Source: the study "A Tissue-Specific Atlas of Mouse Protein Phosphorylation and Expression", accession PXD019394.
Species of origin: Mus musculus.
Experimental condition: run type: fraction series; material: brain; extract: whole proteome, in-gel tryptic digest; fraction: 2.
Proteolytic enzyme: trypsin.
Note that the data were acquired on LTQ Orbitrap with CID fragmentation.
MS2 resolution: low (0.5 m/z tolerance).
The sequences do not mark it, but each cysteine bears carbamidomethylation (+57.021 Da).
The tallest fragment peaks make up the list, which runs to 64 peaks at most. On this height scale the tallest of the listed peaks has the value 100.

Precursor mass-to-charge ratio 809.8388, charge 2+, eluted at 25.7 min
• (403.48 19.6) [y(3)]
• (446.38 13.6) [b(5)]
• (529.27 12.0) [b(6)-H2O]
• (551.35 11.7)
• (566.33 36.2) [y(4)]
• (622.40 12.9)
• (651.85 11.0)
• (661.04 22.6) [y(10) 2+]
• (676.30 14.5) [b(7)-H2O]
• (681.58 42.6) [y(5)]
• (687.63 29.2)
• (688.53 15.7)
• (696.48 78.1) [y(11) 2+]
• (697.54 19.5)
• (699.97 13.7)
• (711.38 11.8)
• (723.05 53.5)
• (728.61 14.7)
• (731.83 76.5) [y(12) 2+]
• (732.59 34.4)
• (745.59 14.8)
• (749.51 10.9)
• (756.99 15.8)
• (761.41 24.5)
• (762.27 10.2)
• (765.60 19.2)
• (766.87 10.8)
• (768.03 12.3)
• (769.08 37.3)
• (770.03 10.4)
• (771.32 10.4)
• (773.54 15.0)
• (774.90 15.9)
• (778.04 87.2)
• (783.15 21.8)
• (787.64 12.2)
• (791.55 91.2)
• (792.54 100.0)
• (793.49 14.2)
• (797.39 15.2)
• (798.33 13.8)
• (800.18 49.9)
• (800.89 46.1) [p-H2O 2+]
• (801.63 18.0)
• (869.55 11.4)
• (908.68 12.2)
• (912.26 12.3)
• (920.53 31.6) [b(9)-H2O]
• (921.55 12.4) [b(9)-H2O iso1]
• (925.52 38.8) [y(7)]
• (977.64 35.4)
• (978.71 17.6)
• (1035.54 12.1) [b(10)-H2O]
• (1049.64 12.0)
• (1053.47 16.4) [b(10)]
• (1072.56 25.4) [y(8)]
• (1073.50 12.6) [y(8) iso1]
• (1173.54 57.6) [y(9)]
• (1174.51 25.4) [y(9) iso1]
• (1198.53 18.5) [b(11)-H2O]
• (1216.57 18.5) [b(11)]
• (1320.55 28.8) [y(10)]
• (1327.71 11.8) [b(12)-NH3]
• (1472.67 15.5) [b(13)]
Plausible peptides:
#1 GVAAM(+15.99)TM(+15.99)DEDYQQK: 99%
PTMs: oxidation on M5 and oxidation on M7
Elemental formula: C65H103N17O27S2
Precursor mass error: -1.3 ppm
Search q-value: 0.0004
Protein match: Intermembrane lipid transfer protein VPS13A (Vps13a, Q5H8C4)
Protein positions: 2923-2936
Residues the ladder does not order: G1-V2, D8-E9